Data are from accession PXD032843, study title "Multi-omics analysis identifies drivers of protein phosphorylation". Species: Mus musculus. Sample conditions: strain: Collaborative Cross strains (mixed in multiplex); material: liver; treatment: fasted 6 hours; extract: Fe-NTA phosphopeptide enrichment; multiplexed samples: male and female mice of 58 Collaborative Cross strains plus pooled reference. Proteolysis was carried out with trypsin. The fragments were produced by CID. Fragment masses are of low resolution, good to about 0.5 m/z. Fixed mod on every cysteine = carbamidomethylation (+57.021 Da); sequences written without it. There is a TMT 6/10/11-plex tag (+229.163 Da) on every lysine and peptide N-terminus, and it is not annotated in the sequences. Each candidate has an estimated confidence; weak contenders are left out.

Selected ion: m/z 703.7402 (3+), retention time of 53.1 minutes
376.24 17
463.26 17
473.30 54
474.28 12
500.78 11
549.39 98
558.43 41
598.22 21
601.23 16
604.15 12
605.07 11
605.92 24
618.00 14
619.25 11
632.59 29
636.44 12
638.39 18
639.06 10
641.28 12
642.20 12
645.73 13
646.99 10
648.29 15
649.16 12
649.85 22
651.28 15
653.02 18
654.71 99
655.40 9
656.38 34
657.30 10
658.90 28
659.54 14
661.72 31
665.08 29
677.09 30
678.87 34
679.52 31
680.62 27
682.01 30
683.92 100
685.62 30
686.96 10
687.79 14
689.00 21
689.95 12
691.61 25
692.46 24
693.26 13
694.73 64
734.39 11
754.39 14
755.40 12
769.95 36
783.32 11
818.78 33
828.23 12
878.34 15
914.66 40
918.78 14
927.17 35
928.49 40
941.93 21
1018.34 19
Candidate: RKLS(+79.97)GDLEAGAPK
Estimated probability: 99%
Other contenders: none found
Calculated mass: 2108.1963 Da
Precursor mass error: +1.2 ppm
Intensity explained: 33%
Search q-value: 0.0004
Source protein: Treacle protein (Tcof1, O08784)
Taxon: Mus musculus
Observed mass: 2108.199 Da
Residues whose order the peaks leave open: R1-K2, L3-D6, E8-A9, G10-A11
Ions assigned: 376.24 [y1] | 473.30 [y2] | 474.28 [y2 iso1] | 549.39 [b6-H3PO4++] | 601.23 [y4] | 605.92 [b7-H3PO4++] | 654.71 [b7++] | 683.92 [y11++] | 769.95 [b11-H3PO4++] | 818.78 [b12-H3PO4++ or b11++] | 914.66 [y7]